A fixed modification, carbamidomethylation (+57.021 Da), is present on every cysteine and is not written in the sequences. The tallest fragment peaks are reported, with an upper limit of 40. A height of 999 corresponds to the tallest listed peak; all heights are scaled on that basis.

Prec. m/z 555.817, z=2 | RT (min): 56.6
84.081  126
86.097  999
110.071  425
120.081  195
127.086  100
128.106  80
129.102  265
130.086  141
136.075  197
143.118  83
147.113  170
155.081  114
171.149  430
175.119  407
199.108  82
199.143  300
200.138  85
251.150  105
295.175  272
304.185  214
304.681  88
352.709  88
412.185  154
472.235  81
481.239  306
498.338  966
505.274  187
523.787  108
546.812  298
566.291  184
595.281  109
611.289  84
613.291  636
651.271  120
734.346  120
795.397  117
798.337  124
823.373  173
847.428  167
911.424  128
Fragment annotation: nothing assigned
Possible identities: no confident match
Neutral mass: 1109.619 Da

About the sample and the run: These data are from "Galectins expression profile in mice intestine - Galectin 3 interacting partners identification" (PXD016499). The sample material stems from Mus musculus. Recorded for this sample: strain: C57BL/6; material: jejunum enterocytes. Digestion was done with trypsin. The experiment used HCD for fragmentation.